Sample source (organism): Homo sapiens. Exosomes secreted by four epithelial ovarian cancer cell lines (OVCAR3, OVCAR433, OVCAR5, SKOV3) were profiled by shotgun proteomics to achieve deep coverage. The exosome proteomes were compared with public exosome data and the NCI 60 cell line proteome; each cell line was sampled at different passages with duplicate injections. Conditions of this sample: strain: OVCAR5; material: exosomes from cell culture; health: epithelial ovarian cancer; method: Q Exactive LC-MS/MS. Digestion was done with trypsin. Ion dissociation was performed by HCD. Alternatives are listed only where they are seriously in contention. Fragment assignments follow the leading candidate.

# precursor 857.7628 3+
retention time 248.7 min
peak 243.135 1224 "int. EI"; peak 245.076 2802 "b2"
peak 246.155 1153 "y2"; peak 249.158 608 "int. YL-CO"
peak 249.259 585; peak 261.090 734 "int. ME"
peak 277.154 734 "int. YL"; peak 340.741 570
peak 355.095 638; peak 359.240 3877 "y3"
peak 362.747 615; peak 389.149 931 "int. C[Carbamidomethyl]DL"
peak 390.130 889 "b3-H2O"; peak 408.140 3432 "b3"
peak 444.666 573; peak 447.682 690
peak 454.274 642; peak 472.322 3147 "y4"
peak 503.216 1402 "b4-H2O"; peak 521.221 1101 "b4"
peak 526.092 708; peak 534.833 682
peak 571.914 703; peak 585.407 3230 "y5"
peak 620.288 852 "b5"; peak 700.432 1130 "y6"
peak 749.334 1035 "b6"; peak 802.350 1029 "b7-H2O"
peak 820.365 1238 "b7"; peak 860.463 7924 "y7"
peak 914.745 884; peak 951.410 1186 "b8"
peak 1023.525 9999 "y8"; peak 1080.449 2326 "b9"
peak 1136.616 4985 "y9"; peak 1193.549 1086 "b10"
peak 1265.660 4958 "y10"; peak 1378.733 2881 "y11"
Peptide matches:
#1 EDYLVEAMEILELYC[Carbamidomethyl]DLLLAR (confidence 99%)
Chemical formula: C115H183N25O37S2; Theoretical neutral mass: 2570.2648 Da; Precursor error: +0.7 ppm; Share of listed intensity explained: 90%; Bond coverage: 18 of 20; Stretches of unproven order: E1-D2, A20-R21